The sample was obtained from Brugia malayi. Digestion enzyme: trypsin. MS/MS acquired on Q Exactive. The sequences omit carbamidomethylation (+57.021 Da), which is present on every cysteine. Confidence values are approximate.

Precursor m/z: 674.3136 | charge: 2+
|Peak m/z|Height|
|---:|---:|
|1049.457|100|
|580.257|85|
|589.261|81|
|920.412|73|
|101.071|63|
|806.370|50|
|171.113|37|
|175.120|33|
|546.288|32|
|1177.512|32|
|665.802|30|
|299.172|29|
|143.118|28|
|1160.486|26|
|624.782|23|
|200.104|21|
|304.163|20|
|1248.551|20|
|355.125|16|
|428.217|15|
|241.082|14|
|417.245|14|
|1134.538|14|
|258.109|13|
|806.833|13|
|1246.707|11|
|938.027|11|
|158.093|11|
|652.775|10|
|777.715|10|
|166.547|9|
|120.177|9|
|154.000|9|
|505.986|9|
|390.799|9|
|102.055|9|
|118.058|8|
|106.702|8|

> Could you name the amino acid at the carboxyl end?
The residue is arginine (R).

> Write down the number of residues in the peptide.
Number of residues: 11.

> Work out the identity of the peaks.
* 1049.457 = y8
* 580.257 = y9-H2O 2+
* 589.261 = y9 2+
* 920.412 = y7
* 101.071 = imm(Q)
* 806.370 = y6
* 171.113 = b2
* 175.120 = y1
* 546.288 = y4
* 1177.512 = y9
* 665.802 = parent-NH3 2+
* 299.172 = b3
* 143.118 = a2
* 1160.486 = y9-NH3
* 624.782 = y10 2+
* 200.104 = internal AQ
* 304.163 = y2
* 1248.551 = y10
* 428.217 = b4
* 417.245 = y3
* 258.109 = internal QE
* 158.093 = y1-NH3
* 102.055 = imm(E)

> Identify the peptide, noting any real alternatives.
VAQENMEEIER (confident)

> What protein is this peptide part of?
Myosin heavy chain (Q04009), residues 1068 to 1078; the same sequence is also encoded elsewhere (other genes: 2).

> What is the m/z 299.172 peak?
That peak, m/z 299.172, is b3: the first 3 residues (VAQ), charge 1+.

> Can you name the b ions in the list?
b2, b3 and b4.